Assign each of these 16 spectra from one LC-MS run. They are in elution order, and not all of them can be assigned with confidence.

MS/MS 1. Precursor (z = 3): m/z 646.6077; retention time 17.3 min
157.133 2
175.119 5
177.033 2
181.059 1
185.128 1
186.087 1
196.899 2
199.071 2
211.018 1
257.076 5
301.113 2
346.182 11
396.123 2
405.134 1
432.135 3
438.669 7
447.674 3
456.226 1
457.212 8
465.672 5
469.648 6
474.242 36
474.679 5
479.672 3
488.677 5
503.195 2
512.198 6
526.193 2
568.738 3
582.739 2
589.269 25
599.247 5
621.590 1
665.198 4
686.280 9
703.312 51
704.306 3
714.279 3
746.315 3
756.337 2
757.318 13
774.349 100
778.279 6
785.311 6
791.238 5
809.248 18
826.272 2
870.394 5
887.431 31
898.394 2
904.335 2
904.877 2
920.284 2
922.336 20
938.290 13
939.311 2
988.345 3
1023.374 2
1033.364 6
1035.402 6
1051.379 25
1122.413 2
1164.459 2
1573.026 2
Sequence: EDRC[Glutathione]EIIANDQGNR
How sure: 85%
Competing matches: none of these (prob. 15%)
Matched intensity: 75%
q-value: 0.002
Assignments: y7 774.349 | y6 703.312 | y4 474.242 | y8 887.431 | b6 1051.379 | y5 589.269 | b4 809.248 | y7-NH3 757.318 | b5 938.290 | y3 346.182 | y6-NH3 686.280 | y4-NH3 457.212 | b6-H2O 1033.364 | b5++ 469.648 | b4-H2O 791.238 | y1 175.119 | y8-NH3 870.394 | internal AND 301.113 | b5-H2O 920.284 | b6++ 526.193 | b7 1164.459 | b4-H2O++ 396.123 | b7++ 582.739 | y13++ 904.877 | internal IA-CO 157.133 | y7-H2O 756.337 | internal IA 185.128 | internal AN 186.087 | b4++ 405.134

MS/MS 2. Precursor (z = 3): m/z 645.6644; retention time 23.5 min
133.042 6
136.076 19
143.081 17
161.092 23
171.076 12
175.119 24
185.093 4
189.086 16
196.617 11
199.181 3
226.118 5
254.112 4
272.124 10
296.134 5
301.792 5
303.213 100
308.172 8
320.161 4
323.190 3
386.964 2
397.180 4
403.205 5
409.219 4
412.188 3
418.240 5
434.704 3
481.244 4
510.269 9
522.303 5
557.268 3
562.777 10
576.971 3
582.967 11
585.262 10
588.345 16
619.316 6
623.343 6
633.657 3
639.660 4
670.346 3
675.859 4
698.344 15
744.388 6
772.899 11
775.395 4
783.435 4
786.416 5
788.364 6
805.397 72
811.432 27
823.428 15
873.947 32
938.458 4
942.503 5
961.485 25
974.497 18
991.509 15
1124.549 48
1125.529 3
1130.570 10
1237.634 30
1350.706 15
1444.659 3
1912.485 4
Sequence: STTTGHLIYK[Formyl]C[Carbamidomethyl]GGIDKR
How sure: 90%
Competing matches: none close
Matched intensity: 84%
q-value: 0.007
Assignments: y2 303.213 | y7 805.397 | y9 1124.549 | y15++ 873.947 | y10 1237.634 | b8 811.432 | y8 961.485 | y1 175.119 | a2 161.092 | imm(Y) 136.076 | b9 974.497 | y5 588.345 | b2 189.086 | b7 698.344 | y14++ 823.428 | y11 1350.706 | b2-H2O 171.076 | y15+++ 582.967 | y13++ 772.899 | b10 1130.570 | y9++ 562.777 | b3-H2O 272.124 | b6 585.262 | internal GHL 308.172 | y7-NH3 788.364 | y10++ 619.316 | imm(C(cam)) 133.042 | y12++ 744.388 | y7++ 403.205 | internal TGH 296.134 | y3 418.240 | internal TTGH 397.180 | a8 783.435 | internal TGHL 409.219 | y8++ 481.244 | precursor-H2O+++ 639.660 | y11++ 675.859 | internal YK[Formyl] 320.161 | a7 670.346 | y6++ 323.190 | a6 557.268

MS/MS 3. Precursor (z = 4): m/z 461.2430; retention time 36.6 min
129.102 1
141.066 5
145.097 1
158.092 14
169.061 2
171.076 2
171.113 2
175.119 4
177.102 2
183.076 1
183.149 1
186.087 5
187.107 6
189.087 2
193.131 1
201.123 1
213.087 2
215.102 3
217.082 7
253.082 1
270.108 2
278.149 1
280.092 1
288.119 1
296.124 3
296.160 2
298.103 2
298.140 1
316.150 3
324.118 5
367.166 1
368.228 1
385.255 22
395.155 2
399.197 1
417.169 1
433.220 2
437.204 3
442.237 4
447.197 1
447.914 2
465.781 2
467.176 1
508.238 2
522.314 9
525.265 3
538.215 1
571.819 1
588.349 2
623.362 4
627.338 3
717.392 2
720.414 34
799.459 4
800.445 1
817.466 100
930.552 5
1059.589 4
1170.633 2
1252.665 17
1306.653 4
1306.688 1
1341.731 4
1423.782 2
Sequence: NATDVAQT[Dehydrated]ELPPTHPIR
How sure: 75%
Competing matches: NATDVAQTE[Dehydrated]LPPTHPIR (prob. 10%); NATD[Dehydrated]VAQTELPPTHPIR (prob. 5%)
The doubt is over which residue is modified.
Assignments (first sequence): y7 817.466 | y6 720.414 | y3 385.255 | a2 158.092 | y4 522.314 | internal TD 217.082 | internal DV-CO 187.107 | y8 930.552 | b2 186.087 | y1 175.119 | y7-H2O 799.459 | y12 1341.731 | y9 1059.589 | y5 623.362 | internal TDV 316.150 | internal DV 215.102 | y11-NH3++ 627.338 | b3-NH3 270.108 | internal PPT 296.160 | internal PPTH 433.220 | internal T[Dehydrated]E 213.087 | y8++ 465.781 | internal TD-CO 189.087 | y12+++ 447.914 | internal VA 171.113 | b2-NH3 169.061 | internal ATD 288.119 | y10++ 571.819 | internal PPT-H2O 278.149 | y3-NH3 368.228 | y3++ 193.131 | y7-NH3 800.445 | internal TDV-H2O 298.140

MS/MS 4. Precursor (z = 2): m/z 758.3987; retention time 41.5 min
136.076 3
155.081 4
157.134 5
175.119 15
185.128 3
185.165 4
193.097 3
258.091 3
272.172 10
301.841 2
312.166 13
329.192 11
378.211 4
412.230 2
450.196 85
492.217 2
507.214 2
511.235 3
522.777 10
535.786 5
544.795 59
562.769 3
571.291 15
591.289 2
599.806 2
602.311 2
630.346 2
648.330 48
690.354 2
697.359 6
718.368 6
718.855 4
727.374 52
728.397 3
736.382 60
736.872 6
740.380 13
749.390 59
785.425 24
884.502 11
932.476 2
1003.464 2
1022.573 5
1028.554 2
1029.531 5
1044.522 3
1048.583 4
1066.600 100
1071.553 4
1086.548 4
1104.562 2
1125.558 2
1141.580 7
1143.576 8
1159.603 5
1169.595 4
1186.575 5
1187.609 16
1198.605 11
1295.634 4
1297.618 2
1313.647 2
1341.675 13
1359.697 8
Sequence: ALQDGPQVVVGTPGR + a sodium ion in place of a proton (+21.982 Da) (site open)
How sure: 90%
Competing matches: none close
Assignments: y11 1066.600 | b4 450.196 | precursor-H2O++ 749.390 | b12 1187.609 | y1 175.119 | y3-NH3 312.166 | b14 1341.675 | y3 329.192 | a2 157.134 | a12 1159.603 | y12-NH3 1186.575 | b10 1029.531 | b12-H2O 1169.595 | b11 1086.548 | internal GP 155.081 | y11-H2O 1048.583 | b2 185.128 | y12++ 602.311 | b5 507.214 | y13-H2O 1313.647 | y4-H2O 412.230

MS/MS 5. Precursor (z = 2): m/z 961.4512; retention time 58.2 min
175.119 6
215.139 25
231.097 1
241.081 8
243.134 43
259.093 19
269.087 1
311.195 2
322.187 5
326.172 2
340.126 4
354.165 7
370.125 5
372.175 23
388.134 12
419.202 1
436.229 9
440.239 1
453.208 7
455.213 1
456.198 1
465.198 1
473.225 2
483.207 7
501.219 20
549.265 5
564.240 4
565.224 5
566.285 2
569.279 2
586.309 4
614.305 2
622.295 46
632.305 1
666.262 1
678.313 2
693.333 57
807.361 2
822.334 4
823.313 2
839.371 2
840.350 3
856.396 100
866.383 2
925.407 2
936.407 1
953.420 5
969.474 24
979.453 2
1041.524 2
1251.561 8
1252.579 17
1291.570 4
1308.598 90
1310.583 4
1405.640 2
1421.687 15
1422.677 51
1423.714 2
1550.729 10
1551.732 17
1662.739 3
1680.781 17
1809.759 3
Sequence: IEEELGD[Dehydrated]NAIYAGENFR
How sure: 85%
Competing matches: none of these (prob. 15%)
Matched intensity: 80%
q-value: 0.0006
Assignments: y7 856.396 | y12 1308.598 | y6 693.333 | y5 622.295 | b2 243.134 | a2 215.139 | y8 969.474 | b3 372.175 | b4 501.219 | internal EE 259.093 | y14 iso1 1551.732 | y13 1421.687 | internal EEE 388.134 | y14 1550.729 | y3 436.229 | internal EE-H2O 241.081 | y11 1251.561 | b3-H2O 354.165 | b4-H2O 483.207 | y1 175.119 | y2 322.187 | internal EEE-H2O 370.125 | b9 953.420 | a5 586.309 | internal GD[Dehydrated]NA 340.126 | y12-NH3 1291.570 | y15-NH3 1662.739 | y10-NH3++ 569.279 | a4 473.225 | y7-NH3 839.371 | b5 614.305 | y3-NH3 419.202 | b9-NH3 936.407 | internal EE-CO 231.097 | internal GD[Dehydrated]N 269.087

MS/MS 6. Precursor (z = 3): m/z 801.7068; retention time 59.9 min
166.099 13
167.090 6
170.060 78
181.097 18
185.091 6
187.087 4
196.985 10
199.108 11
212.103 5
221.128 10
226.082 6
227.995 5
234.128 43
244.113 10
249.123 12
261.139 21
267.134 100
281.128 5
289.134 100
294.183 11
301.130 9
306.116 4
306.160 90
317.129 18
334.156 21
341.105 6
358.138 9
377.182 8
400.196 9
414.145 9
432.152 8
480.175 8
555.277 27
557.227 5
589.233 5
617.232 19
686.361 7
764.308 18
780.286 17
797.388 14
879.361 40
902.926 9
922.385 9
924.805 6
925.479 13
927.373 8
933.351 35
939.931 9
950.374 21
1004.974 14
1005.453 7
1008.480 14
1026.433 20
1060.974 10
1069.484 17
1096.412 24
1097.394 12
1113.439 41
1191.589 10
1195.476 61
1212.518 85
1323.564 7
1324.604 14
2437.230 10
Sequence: WFDSNYHYVKPTLQDNQTF
How sure: 90%
Competing matches: none close
Matched intensity: 50%
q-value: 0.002
Assignments: y2 267.134 | a2 306.160 | b9 1212.518 | b9-NH3 1195.476 | b8 1113.439 | b7-NH3 933.351 | internal PTLQD 555.277 | b8-NH3 1096.412 | b2 334.156 | b7 950.374 | internal PT-H2O 181.097 | b16++ 1004.974 | y2-H2O 249.123 | internal PT 199.108 | y10 1191.589 | a7 922.385 | internal QDN 358.138 | internal YH 301.130 | internal HYV 400.196 | y3-H2O 377.182 | internal DSNY 480.175 | b10-NH3 1323.564 | b8++ 557.227

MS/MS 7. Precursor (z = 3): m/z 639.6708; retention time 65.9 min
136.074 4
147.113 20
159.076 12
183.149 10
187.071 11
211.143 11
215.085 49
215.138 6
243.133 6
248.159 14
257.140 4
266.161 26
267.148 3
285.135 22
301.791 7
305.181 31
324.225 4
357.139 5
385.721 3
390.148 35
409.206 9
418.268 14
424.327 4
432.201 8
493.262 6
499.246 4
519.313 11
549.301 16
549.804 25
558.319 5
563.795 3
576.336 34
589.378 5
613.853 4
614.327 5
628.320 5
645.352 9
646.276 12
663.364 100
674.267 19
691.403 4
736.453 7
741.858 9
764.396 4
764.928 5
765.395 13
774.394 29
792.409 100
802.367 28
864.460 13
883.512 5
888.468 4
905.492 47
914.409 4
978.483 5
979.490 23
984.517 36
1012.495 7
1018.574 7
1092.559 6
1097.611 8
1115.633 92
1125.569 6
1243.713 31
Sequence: C[Pyro-carbamidomethyl]VFFHKPLLESGTLGTK
How sure: 70%
Competing matches: none of these (prob. 30%)
Assignments: y8 792.409 | y7 663.364 | y11 1115.633 | a2 215.085 | y9 905.492 | a8 984.517 | b3 390.148 | y6 576.336 | y3 305.181 | y12 1243.713 | y8-H2O 774.394 | b6 802.367 | internal HK 266.161 | y11-NH3++ 549.804 | internal FH 285.135 | y1 147.113 | b5 674.267 | y4 418.268 | y2 248.159 | internal GT 159.076 | a5 646.276 | y5 519.313 | internal PL 211.143 | internal PL-CO 183.149 | b13-NH3++ 741.858 | y7-H2O 645.352 | y11-H2O 1097.611 | internal FFH 432.201 | b8 1012.495 | y10 1018.574 | internal TL 215.138 | internal LE 243.133 | y11++ 558.319 | y9-NH3 888.468 | y12-NH3++ 613.853 | internal PLL 324.225 | internal FH-CO 257.140

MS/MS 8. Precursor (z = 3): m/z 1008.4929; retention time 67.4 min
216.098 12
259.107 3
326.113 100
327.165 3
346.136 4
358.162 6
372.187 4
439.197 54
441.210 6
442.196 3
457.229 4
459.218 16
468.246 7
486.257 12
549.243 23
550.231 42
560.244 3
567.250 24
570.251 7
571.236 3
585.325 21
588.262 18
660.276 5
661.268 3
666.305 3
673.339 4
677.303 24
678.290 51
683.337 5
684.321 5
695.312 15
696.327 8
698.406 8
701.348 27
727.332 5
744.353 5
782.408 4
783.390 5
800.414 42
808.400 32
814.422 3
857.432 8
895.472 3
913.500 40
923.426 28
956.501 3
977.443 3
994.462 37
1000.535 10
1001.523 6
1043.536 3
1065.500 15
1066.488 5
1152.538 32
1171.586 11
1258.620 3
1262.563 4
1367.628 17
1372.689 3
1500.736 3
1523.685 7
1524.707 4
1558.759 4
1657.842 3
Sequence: SQKDELVLSGNSLEGVSQSAADIQQIC[Trioxidation]R
How sure: 90%
Competing matches: none close
Matched intensity: 83%
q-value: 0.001
Assignments: y2 326.113 | y3 439.197 | y5-NH3 678.290 | b7 800.414 | y4-NH3 550.231 | b8 913.500 | y8 994.462 | y6 808.400 | y10 1152.538 | y7 923.426 | b6 701.348 | y4 567.250 | y4-H2O 549.243 | b5 588.262 | y12 1367.628 | b4 459.218 | y9 1065.500 | y5 695.312 | b2 216.098 | internal KDEL 486.257 | b11 1171.586 | b9 1000.535 | b5-H2O 570.251 | b4-H2O 441.210 | internal DEL 358.162 | b7-NH3 783.390 | b6-H2O 683.337 | y12++ 684.321 | internal QKD 372.187 | internal DELV 457.229 | b7-H2O 782.408 | internal SGNS 346.136 | y11-H2O 1262.563 | b14 1500.736 | b5-NH3 571.236 | b12 1258.620 | b4-NH3 442.196 | b3-NH3 327.165 | y8-NH3 977.443

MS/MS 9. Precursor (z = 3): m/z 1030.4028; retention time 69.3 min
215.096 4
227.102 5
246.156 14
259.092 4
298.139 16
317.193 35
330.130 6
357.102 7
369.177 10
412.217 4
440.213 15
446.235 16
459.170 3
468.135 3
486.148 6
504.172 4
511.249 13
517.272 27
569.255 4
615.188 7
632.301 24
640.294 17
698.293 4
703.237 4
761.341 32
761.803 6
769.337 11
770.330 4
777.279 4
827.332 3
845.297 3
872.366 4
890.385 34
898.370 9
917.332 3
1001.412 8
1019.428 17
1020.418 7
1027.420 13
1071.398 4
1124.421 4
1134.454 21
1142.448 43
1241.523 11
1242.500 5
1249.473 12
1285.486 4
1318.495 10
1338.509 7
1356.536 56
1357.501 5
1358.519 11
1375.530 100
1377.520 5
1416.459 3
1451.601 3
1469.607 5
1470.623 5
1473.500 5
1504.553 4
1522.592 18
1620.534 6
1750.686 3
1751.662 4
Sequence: APEAAAEEEEDVDLFGS[Phospho]DDEEEDAEAAR
How sure: 99%
Competing matches: none close
Matched intensity: 81%
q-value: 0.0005
Assignments: y13-H3PO4 1375.530 | b13 1356.536 | b11 1142.448 | y3 317.193 | y8 890.385 | y7 761.341 | y5 517.272 | y6 632.301 | y10 1134.454 | y14-H3PO4 1522.592 | b7 640.294 | y9 1019.428 | y4 446.235 | b3 298.139 | b5 440.213 | y2 246.156 | b10 1027.420 | b6 511.249 | y11 1249.473 | b12 1241.523 | b8 769.337 | b4 369.177 | y12-H3PO4 1318.495 | b9 898.370 | y9-H2O 1001.412 | y14-H3PO4++ 761.803 | internal AEE 330.130 | y13 1473.500 | internal PE 227.102 | a5 412.217 | internal EE 259.092 | internal PEAAAE 569.255 | y8-H2O 872.366 | internal AEEE 459.170

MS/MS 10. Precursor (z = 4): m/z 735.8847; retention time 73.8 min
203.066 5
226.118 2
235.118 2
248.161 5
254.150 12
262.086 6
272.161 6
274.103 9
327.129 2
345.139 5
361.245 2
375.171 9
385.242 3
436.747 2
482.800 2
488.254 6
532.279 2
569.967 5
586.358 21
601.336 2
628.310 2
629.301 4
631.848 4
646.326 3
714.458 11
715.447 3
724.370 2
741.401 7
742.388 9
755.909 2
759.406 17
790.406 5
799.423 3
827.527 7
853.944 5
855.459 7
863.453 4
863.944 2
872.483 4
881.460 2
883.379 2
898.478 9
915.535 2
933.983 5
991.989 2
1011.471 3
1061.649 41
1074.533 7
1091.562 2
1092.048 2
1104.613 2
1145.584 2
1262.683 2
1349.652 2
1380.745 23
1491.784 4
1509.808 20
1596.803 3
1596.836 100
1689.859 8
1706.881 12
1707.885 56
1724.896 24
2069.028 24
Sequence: GTIIM[Oxidation]NLLSDAAQSETW[Dioxidation]PHIKPQITK
How sure: 90%
Competing matches: none close
Matched intensity: 90%
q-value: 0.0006
Assignments: y13 1596.836 | y14-NH3 1707.885 | y9 1061.649 | y14 1724.896 | y18 2069.028 | y11 1380.745 | y5 586.358 | y12 1509.808 | b7 759.406 | b3-H2O 254.150 | y14-H2O 1706.881 | y6 714.458 | b7-NH3 742.388 | internal IM[Oxidation]N 375.171 | y15++ 898.478 | internal SDA 274.103 | b8-NH3 855.459 | y7 827.527 | b7-H2O 741.401 | internal IIM[Oxidation]N 488.254 | internal M[Oxidation]N 262.086 | b3 272.161 | y2 248.161 | internal QSE 345.139 | y14-H2O++ 853.944 | y13-NH3++ 790.406 | y16++ 933.983 | internal SD 203.066 | y10-NH3++ 631.848 | b6-NH3 629.301 | y12-H2O 1491.784 | b8 872.483 | b4 385.242 | b6 646.326 | y10-NH3 1262.683 | y3 361.245 | y19++ 1091.562 | b6-H2O 628.310 | y8++ 482.800 | b11 1145.584 | b5 532.279 | internal PH 235.118 | internal QSE-H2O 327.129 | internal PQ 226.118

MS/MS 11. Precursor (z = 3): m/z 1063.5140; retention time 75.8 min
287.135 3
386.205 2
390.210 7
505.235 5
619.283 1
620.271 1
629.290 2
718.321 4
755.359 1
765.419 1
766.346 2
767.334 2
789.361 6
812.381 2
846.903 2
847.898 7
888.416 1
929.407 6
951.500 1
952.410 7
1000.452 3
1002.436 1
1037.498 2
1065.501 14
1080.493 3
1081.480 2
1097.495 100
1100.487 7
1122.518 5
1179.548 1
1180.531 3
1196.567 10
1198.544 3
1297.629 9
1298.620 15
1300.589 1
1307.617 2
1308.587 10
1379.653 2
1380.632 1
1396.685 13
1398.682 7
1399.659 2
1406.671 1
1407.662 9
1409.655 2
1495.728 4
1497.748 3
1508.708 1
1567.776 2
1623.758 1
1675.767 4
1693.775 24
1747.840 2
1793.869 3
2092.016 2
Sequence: MRETAEAYLGGQ[Deamidated]VTNAVVTVPAYFNDSQR
How sure: 85%
Competing matches: MRETAEAYLGGQVTN[Deamidated]AVVTVPAYFNDSQR (prob. 5%)
The doubt is over which residue is modified.
Matched intensity: 77%
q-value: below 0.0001
Assignments (first sequence): y9 1097.495 | b16 1693.775 | b9 1065.501 | y12 1396.685 | b12 1308.587 | y10 1196.567 | y11 1297.629 | b13 1407.662 | y3 390.210 | b8 952.410 | b7 789.361 | y7 929.407 | y4 505.235 | b10 1122.518 | b6 718.321 | b16-H2O 1675.767 | y13 1495.728 | internal TNA 287.135 | y9-NH3 1080.493 | y8 1000.452 | y12-NH3 1379.653 | y6 766.346 | b20 2092.016 | b20-H2O++ 1037.498 | internal VTNA 386.205 | y5 619.283 | b17-NH3++ 888.416 | b14 1508.708 | b11 1179.548

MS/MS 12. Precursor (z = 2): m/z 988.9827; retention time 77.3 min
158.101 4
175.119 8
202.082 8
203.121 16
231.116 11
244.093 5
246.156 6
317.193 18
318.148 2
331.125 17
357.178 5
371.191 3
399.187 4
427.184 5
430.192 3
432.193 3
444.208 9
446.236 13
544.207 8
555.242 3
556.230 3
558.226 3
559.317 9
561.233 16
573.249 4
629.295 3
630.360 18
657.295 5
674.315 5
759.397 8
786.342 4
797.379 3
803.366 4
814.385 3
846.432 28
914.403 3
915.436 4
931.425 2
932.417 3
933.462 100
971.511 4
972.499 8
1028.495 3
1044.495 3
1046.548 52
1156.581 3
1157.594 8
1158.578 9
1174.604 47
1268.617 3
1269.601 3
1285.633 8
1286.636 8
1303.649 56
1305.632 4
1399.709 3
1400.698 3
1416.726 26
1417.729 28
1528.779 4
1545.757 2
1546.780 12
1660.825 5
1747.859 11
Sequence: MVSNELEQLSSEALEAAR
How sure: 99%
Competing matches: none close
Matched intensity: 82%
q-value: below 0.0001
Assignments: y9 933.462 | y12 1303.649 | y10 1046.548 | y11 1174.604 | y13 iso1 1417.729 | y8 846.432 | y13 1416.726 | y6 630.360 | y3 317.193 | internal SNE 331.125 | a2 203.121 | b5 561.233 | y4 446.236 | b2 231.116 | y5 559.317 | internal SNEL 444.208 | y12-NH3 1286.636 | y1 175.119 | y7 759.397 | y12-H2O 1285.633 | internal SN 202.082 | b5-NH3 544.207 | y2 246.156 | internal NE 244.093 | b6 674.315 | b6-NH3 657.295 | internal NEL 357.178 | b7 803.366 | b7-NH3 786.342 | b9 1044.495 | internal LEQ 371.191 | internal VSNE 430.192 | b4 432.193 | y13-NH3 1399.709 | b8 931.425 | b3 318.148

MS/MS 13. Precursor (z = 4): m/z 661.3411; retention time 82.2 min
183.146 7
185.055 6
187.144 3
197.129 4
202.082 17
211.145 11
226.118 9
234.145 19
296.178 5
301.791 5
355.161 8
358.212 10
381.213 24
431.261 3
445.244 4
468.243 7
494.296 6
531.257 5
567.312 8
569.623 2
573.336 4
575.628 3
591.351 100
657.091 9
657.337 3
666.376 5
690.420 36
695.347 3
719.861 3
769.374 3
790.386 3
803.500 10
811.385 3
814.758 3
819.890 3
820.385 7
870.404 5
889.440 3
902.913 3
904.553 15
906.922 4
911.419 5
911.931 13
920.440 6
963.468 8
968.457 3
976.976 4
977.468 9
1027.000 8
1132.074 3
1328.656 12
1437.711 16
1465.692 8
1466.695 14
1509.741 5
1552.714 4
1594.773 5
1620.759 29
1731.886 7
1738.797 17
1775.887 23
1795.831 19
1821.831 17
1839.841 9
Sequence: no peptide assigned

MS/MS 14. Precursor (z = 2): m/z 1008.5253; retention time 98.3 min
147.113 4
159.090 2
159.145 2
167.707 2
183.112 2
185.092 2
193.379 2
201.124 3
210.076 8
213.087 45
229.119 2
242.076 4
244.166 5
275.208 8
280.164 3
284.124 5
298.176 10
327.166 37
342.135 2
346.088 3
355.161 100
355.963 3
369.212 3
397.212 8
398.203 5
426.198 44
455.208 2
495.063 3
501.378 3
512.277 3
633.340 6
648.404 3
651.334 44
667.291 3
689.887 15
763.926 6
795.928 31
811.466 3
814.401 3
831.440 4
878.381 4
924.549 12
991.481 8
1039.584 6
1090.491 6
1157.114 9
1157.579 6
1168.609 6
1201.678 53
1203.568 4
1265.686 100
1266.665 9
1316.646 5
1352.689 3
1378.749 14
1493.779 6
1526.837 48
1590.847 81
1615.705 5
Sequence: SN[Ammonia-loss]GLAPDLPEDLYM[Oxidation]LIKK
How sure: 70%
Competing matches: none of these (prob. 30%)
Assignments: b4 355.161 | y10 1265.686 | y13 1590.847 | y10-CH4SO 1201.678 | y13-CH4SO 1526.837 | internal PD 213.087 | b5 426.198 | a4 327.166 | y13++ 795.928 | y11++ 689.887 | y11 1378.749 | y7 924.549 | y2 275.208 | y9 1168.609 | y12 1493.779 | y10++ 633.340 | y13-CH4SO++ 763.926 | y8 1039.584 | internal APD 284.124 | a5 398.203 | y1 147.113 | y14++ 831.440 | b3 242.076 | internal PDLPED 667.291 | y4 501.378 | internal DL-CO 201.124 | y6 811.466 | y5 648.404 | internal PD-CO 185.092 | internal DL 229.119

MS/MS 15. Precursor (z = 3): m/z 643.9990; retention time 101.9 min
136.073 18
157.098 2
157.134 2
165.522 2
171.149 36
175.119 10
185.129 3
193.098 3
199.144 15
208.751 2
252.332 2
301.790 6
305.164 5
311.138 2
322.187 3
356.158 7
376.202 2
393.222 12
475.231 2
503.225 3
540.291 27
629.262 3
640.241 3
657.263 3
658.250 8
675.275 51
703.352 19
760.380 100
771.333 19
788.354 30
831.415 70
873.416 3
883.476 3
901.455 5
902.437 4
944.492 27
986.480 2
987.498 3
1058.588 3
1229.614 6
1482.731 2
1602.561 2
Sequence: VVPSGNFGDILAGYFAFR
How sure: 99%
Competing matches: none close
Matched intensity: 71%
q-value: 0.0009
Assignments: y6 760.380 | y7 831.415 | a2 171.149 | y4 540.291 | y8 944.492 | y5 703.352 | imm(Y) 136.073 | b2 199.144 | y3 393.222 | y1 175.119 | internal PSGN 356.158 | y11 1229.614 | y2-NH3 305.164 | y2 322.187 | b9 873.416 | internal LA 185.129 | internal PSGNF 503.225 | b10 986.480 | internal YF 311.138 | y3-NH3 376.202 | internal LA-CO 157.134

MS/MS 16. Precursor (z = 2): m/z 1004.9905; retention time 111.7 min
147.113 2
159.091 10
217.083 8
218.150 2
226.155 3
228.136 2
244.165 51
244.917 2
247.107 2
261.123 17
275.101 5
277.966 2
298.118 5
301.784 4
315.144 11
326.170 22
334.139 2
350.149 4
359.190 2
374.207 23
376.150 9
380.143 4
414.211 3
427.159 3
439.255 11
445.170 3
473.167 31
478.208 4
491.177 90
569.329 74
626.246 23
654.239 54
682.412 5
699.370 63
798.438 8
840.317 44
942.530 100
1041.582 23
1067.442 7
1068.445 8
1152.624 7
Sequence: [Glu->pyro-Glu]-EYTDYWQVPYLPLDPK
How sure: 75%
Competing matches: none of these (prob. 25%)
Assignments: y8 942.530 | b4 491.177 | y5 569.329 | internal PYLPLD 699.370 | b5 654.239 | y2 244.165 | b6 840.317 | b4-H2O 473.167 | internal PYL 374.207 | a5 626.246 | y9 1041.582 | internal PLD 326.170 | internal PY 261.123 | internal LPLD 439.255 | internal WQ 315.144 | imm(W) 159.091 | b3 376.150 | b8 iso1 1068.445 | internal TD 217.083 | b8 1067.442 | y10-NH3 1152.624 | y6 682.412 | b2 275.101 | internal YW 350.149 | internal YTD 380.143 | internal YWQ 478.208 | y2-H2O 226.155 | internal WQV 414.211 | y3 359.190 | a2 247.107 | y1 147.113 | internal QV 228.136

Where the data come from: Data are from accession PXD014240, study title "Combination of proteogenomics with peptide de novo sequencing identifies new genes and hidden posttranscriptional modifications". The analysed material came from Sordaria macrospora. enzyme=trypsin.